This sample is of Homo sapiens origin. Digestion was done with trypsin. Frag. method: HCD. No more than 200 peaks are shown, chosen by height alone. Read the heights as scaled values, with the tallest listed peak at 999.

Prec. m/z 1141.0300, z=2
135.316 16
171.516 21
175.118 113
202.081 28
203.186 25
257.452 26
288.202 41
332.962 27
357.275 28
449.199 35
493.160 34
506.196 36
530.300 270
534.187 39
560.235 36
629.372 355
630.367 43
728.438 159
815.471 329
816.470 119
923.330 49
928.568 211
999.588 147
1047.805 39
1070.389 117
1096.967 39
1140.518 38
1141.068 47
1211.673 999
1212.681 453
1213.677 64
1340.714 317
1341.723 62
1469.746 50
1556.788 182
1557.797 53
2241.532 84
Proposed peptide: NSSTSTM[+15.9949]SEEPDALSVVNQLR (firm)
Modified residues: oxidation on M7
Molecular formula: C91H153N27O39S
Intensity explained: 84%
Backbone bonds with an ion: 12 of 20
Protein: Armadillo repeat-containing protein 1 (ARMC1, Q9NVT9)
Taxon: Homo sapiens
Residues whose order the peaks leave open: N1-S2, S3-M7, P11-D12, A13-L14, N18-Q19
Ion assignments:
- 175.118: y1
- 202.081: b2
- 288.202: y2
- 493.160: M[+15.9949]SEE internal
- 530.300: y4
- 560.235: b6-H2O
- 629.372: y5
- 728.438: y6
- 815.471: y7
- 816.470: y7+i
- 923.330: b9-H2O
- 999.588: y9
- 1070.389: b10
- 1211.673: y11
- 1212.681: y11+i
- 1213.677: y11+2i
- 1340.714: y12
- 1341.723: y12+i
- 1469.746: y13
- 1556.788: y14
- 1557.797: y14+i